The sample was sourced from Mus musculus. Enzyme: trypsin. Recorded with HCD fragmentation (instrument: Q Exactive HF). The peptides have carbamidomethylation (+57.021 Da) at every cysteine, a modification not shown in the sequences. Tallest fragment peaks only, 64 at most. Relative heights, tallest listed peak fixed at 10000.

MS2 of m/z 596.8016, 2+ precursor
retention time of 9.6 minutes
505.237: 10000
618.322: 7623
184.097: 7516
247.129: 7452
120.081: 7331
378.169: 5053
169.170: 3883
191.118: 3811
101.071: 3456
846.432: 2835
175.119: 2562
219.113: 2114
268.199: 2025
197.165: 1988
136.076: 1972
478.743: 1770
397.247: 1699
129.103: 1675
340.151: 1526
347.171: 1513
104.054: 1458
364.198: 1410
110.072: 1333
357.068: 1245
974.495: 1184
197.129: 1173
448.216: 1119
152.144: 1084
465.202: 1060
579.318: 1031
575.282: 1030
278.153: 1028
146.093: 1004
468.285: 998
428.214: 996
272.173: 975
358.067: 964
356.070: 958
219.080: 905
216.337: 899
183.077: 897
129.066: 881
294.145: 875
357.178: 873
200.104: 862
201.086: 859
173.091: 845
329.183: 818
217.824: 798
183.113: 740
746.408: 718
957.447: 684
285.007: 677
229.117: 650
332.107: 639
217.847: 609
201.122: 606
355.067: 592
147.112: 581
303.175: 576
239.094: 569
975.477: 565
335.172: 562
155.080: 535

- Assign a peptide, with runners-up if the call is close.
  FAQK(+100.02)IGGSER - confident, 99%

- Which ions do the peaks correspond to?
  101.071 -> Imm-Q, 120.081 -> Imm-F, 175.119 -> y1+, 191.118 -> a2+, 219.113 -> b2+, 347.171 -> b3+, 428.214 -> int AQK(+100.02), 448.216 -> y4+, 478.743 -> y8-H2O++, 505.237 -> y5+, 575.282 -> b4+, 618.322 -> y6+, 846.432 -> y7+, 974.495 -> y8+

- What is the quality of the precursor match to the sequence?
  The calculated m/z comes out at 596.8015, for an error of +0.2 ppm.